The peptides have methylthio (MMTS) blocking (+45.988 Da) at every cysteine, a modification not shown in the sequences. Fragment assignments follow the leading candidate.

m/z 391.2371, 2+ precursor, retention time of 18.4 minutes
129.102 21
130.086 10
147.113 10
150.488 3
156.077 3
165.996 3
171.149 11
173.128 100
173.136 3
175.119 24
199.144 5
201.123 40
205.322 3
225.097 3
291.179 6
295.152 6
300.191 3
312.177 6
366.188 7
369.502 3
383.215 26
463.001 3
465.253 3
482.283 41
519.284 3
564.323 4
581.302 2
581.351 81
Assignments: a2 173.128 | y1 175.119 | b2 201.123 | y5²⁺ 291.179 | y2-NH3 295.152 | b3 300.191 | y2 312.177 | y4-NH3 465.253 | y4 482.283 | y5-NH3 564.323 | y5 581.351
Leading candidate: ISVAVHR
Confidence: leaning, 80%
Runners-up: ISVVAHR (doubtful, 5%); something else (doubtful, 15%)
Measured neutral mass: 780.460 Da

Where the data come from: Species: Marchantia polymorpha. The proteins had been digested by trypsin. Acquired on Orbitrap Exploris 480 with HCD.